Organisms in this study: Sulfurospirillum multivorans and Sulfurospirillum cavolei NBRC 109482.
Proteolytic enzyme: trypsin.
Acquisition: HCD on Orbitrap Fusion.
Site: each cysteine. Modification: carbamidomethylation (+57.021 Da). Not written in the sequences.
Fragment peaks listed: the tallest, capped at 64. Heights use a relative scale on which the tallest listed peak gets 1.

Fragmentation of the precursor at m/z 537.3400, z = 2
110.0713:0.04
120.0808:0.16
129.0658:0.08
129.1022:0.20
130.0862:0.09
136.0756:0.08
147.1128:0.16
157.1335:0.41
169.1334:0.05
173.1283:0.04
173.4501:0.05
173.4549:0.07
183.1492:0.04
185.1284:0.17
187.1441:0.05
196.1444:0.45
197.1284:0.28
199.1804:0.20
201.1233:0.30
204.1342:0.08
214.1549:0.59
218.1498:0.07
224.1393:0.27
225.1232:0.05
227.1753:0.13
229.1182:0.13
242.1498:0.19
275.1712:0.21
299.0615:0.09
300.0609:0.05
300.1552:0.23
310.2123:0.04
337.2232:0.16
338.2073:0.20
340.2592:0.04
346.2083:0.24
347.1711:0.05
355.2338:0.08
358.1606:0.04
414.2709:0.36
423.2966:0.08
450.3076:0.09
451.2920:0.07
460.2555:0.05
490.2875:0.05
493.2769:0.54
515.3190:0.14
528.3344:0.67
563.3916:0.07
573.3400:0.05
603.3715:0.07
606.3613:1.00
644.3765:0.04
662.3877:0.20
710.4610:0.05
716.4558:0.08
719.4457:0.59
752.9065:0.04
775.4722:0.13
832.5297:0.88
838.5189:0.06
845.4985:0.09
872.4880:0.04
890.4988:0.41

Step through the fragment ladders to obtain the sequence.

The 2+ precursor at m/z 537.3400 corresponds to a neutral mass of 1072.665 Da.

y series read C-terminus first; origin at water plus a proton (19.018):
y1 147.1128: +128.0950 = K
y2 218.1498: +71.0370 = A
y3 275.1712: +57.0214 = G
y4 346.2083: +71.0371 = A
y5 493.2769: +147.0686 = F
y6 606.3613: +113.0844 = L/I
y7 719.4457: +113.0844 = L/I
y8 832.5297: +113.0840 = L/I
Subtract the last y ion from the whole peptide (MH+): 241.14 = a gap (could be L/I + Q, in either order)

Beginning at a proton (1.007), read the b ions from the N-terminus:
b2 242.1498: +241.1425 = a gap (could be L/I + Q, in either order)
b3 355.2338: +113.0840 = L/I

Combined: [241.1425 Da]LLLFAGAK. These steps give only the mass of each gap. Mass does not tell L from I, so L stands for either.

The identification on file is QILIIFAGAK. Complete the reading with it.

241.1425: QI, 241.143 by calculation
Total: 1072.664 Da calculated, 1072.665 Da from the precursor.

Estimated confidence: 99%
Assigned peaks:
* 606.36 = y6
* 832.53 = y8
* 528.33 = prec-18^2+
* 214.15 = a2
* 719.45 = y7
* 493.28 = y5
* 201.12 = y2-17
* 224.14 = b2-18
* 346.21 = y4
* 275.17 = y3
* 338.21 = b3-17
* 129.10 = y1-18
* 199.18 = internal IL-28
* 242.15 = b2
* 147.11 = y1
* 337.22 = b3-18
* 120.08 = imm F
* 227.18 = internal IL
* 130.09 = y1-17
* 450.31 = b4-18
* 129.07 = internal AG
* 355.23 = b3
* 451.29 = b4-17
* 563.39 = b5-18
* 218.15 = y2
* 838.52 = b8-18
* 347.17 = internal FAGA
* 225.12 = b2-17
* 710.46 = b6-18
* 340.26 = internal ILI
Probably co-isolated: ALDLFTPIGK, 2+, precursor 537.81. Ions: b2 185.13, y2 204.13, b3 300.16, y4 414.27, y5 515.32, y6 662.39, y7 775.47, y8 890.50